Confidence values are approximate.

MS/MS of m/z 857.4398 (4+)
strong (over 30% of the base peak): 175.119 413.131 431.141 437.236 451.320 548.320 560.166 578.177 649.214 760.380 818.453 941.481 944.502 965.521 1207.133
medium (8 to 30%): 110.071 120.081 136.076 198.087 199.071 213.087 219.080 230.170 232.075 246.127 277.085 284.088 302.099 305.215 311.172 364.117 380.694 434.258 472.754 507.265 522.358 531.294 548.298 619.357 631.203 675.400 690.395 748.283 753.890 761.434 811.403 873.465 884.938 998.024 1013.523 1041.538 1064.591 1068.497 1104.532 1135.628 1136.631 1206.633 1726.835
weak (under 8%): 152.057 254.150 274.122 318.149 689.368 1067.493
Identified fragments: 120.081 -> imm F, 305.215 -> tag ion, 434.258 -> b1, 451.320 -> y1, 522.358 -> y2, 548.298 -> b2, 689.368 -> y9^2, 753.890 -> y10^2, 760.380 -> b4, 811.403 -> y11^2, 873.465 -> b5, 884.938 -> y12^2, 941.481 -> y13^2, 944.502 -> b6, 998.024 -> y14^2, 1041.538 -> y15^2, 1104.532 -> b7
Likeliest peptide: (+304.21)-ENPDLAC(+57.02)LQSIIFDEERSPEEQAK(+304.21)
Confidence in the match: 0.99
Calculated mass: 3425.7270 Da
Share of listed intensity explained: 30%
Cleavages seen: 15 of 23
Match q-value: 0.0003
Protein match: Tetratricopeptide repeat protein 4 (TTC4, O95801)
Species: Homo sapiens
Residues whose order the peaks leave open: P3-D4, L8-Q9, E16-Q22

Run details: Species sampled: Homo sapiens. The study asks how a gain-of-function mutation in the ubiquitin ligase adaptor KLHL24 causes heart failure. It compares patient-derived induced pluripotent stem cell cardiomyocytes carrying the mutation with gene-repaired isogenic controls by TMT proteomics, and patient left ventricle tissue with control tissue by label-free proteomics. Proteolysis was carried out with trypsin. Data were collected with HCD fragmentation on Orbitrap Exploris 480.